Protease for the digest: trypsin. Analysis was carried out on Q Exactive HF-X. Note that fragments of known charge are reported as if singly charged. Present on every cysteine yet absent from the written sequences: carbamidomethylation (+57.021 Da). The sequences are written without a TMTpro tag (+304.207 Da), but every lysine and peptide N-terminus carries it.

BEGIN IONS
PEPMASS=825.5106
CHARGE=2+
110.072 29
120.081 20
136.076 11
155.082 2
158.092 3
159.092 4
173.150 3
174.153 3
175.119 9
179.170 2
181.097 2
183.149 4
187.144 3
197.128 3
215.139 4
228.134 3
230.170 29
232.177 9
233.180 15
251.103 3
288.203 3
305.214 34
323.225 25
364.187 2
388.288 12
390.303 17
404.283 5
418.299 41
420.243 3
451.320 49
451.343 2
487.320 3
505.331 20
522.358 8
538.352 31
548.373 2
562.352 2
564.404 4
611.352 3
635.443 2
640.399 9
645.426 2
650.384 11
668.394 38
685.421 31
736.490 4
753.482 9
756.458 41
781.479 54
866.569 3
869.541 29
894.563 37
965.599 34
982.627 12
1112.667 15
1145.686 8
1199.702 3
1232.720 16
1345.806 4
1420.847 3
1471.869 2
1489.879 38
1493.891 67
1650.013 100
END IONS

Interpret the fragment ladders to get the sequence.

For precursor m/z 825.5106 and charge 2+: neutral mass 1649.007 Da.

We read the y series from the C-terminus, starting from water plus a proton (19.018):
y1 451.320: +432.302 = K(+304.21)
y2 538.352: +87.032 = S
y3 685.421: +147.069 = F
y4 756.458: +71.037 = A
y5 869.541: +113.083 = L/I
y6 982.627: +113.086 = L/I
y7 1145.686: +163.059 = Y
y8 1232.720: +87.034 = S
Remainder from the last y ion to MH+: 417.29 = L/I with the terminal +304.21

b series from the N-terminal end, starting value H+ (1.007):
b1 418.299: +417.292 = L/I with the terminal +304.21
b2 505.331: +87.032 = S
b3 668.394: +163.063 = Y
b4 781.479: +113.085 = L/I
b5 894.563: +113.084 = L/I
b6 965.599: +71.036 = A
b7 1112.667: +147.068 = F
b8 1199.702: +87.035 = S
From the last b ion to the whole peptide (MH+ - H2O): 432.30 = K(+304.21)

Spectrum assigned to LSYIIAFSK (calc. 1649.005 Da). The steps do not tell L from I, so the letters chosen there are not shown by the ladders.

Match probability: 99%
Peaks accounted for: 120.08 F immonium, 136.08 Y immonium, 251.10 internal SY, 305.21 tag ion, 364.19 internal SYI, 390.30 a1, 418.30 b1, 451.32 y1, 487.32 b2-H2O, 505.33 b2, 538.35 y2, 640.40 a3, 650.38 b3-H2O, 668.39 b3, 685.42 y3, 753.48 a4, 756.46 y4, 781.48 b4, 866.57 a5, 869.54 y5, 894.56 b5, 965.60 b6, 982.63 y6, 1112.67 b7, 1145.69 y7, 1199.70 b8, 1232.72 y8, 1650.01 parent